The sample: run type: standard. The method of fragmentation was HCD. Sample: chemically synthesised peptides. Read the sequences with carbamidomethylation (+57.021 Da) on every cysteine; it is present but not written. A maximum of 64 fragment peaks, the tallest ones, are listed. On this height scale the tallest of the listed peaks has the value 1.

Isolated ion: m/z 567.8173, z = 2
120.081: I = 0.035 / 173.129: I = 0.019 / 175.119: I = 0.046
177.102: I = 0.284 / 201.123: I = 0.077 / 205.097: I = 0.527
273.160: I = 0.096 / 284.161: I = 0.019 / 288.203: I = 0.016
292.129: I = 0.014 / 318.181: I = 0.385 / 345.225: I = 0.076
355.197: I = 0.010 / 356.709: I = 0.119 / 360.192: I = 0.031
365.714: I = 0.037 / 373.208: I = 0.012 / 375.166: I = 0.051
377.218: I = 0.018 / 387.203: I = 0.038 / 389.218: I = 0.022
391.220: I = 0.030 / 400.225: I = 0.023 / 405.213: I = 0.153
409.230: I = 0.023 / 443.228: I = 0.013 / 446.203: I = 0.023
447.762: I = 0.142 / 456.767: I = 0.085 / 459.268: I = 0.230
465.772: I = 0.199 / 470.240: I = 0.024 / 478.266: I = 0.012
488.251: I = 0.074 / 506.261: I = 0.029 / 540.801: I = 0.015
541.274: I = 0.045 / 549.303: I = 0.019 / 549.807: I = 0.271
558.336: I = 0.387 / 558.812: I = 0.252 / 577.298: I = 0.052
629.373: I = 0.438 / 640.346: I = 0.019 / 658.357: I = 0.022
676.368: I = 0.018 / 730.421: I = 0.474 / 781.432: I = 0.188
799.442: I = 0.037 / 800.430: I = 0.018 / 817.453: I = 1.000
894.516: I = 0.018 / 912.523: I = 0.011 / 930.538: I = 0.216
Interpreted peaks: 175.119 y1+, 288.203 y2+, 345.225 y3+, 459.268 y4+, 558.336 y5+, 629.373 y6+, 730.421 y7+, 365.714 y7++, 817.453 y8+, 409.230 y8++, 930.538 y9+, 465.772 y9++, 205.097 b2+, 318.181 b3+, 405.213 b4+, 506.261 b5+, 577.298 b6+, 676.368 b7+, 356.709 y7-H2O++, 799.442 y8-H2O+, 800.430 y8-NH3+, 400.225 y8-H2O++, 912.523 y9-H2O+, 456.767 y9-H2O++, 387.203 b4-H2O+, 488.251 b5-H2O+, 658.357 b7-H2O+, 177.102 a2+, 377.218 a4+, 478.266 a5+, 549.303 a6+, 558.812 prec-H2O++, 173.129 LS-CO internal, 201.123 LS internal, 373.208 LSTA internal, 120.081 imm. F
What it could be:
- GFLSTAVNGLR, secure
PTMs: none
Formula: C50H83N15O15
Calculated monoisotopic mass: 1133.6193 Da
Matched intensity: 84%
Bond coverage: 9 of 10
Observed mass: 1133.620 Da
Residues whose order the peaks leave open: G1-F2